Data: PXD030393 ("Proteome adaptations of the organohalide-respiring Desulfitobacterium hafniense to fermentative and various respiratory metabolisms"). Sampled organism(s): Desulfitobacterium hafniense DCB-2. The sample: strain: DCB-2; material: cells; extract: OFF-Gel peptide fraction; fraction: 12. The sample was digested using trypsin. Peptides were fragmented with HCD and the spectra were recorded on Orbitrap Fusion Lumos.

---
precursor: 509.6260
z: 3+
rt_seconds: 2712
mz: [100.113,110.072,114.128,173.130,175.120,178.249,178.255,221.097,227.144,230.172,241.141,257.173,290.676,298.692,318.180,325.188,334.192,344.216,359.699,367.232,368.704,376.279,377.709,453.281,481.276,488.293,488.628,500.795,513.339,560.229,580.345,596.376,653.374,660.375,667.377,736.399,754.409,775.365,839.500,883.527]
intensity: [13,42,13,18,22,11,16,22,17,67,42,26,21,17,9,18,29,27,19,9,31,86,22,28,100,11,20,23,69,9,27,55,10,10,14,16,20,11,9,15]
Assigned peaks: y1+ (376.279), y2+ (513.339), y2++ (257.173), y3+ (660.375), b1+ (344.216), b2+ (481.276), b2++ (241.141), b3+ (580.345), b3++ (290.676), b4+ (667.377), b4++ (334.192), b5+ (754.409), b5++ (377.709), y3-CH4SO+ (596.376), y6-CH4SO+ (883.527), b4-H2O++ (325.188), b5-H2O+ (736.399), b5-H2O++ (368.704), a2+ (453.281), precursor-CH4SO+++ (488.293), immonium H (110.072), tag ion (230.172)
Proposed peptide: [TMT6plex]-NHVSSIM[Oxidation]HK[TMT6plex], secure
Molecular formula: C60[13C]8H113N17[15N]2O18S | Theoretical neutral mass: 1525.8441 Da | Precursor error: +7.9 ppm | Backbone bonds with an ion: 8 of 8